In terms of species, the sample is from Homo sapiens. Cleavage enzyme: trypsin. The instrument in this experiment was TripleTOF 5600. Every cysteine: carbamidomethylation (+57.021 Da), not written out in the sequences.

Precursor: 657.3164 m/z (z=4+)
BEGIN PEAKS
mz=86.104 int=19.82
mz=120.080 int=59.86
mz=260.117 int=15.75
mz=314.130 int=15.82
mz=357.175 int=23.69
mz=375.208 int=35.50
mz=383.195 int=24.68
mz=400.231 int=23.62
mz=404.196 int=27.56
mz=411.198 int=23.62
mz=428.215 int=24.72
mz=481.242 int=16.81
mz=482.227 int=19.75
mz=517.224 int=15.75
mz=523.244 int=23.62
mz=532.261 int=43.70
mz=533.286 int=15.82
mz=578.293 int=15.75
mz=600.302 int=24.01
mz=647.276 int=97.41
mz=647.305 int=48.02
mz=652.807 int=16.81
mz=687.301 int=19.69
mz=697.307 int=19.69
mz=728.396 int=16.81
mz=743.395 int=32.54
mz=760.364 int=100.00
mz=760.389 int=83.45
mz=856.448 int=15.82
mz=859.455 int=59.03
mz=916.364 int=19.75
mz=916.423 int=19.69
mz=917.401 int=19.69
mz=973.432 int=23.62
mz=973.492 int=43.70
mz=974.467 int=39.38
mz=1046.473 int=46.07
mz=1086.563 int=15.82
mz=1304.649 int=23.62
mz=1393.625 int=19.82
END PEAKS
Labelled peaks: 760.364 -> y6; 647.276 -> y5; 120.080 -> imm. F; 532.261 -> y4; 973.492 -> y8; 404.196 -> y3; 428.215 -> b4; 600.302 -> b6; 357.175 -> int. LDQ; 1304.649 -> y11; 1393.625 -> b13; 482.227 -> b5-NH3; 481.242 -> b5-H2O; 652.807 -> prec-H2O 4+; 1086.563 -> y9
Likeliest peptide: QEGIATSDNFMQAFLNVLDQCPK [highly likely]
Modified residues: only the fixed ones; Theoretical neutral mass: 2625.2203 Da; Precursor error: +6.2 ppm; Explained intensity: 45%; Bonds covered: 10 of 22; Protein match: Eukaryotic translation initiation factor 4 gamma 2 (EIF4G2, P78344); Location: 609-631; Protein's organism: Homo sapiens; Precursor neutral mass: 2625.236 Da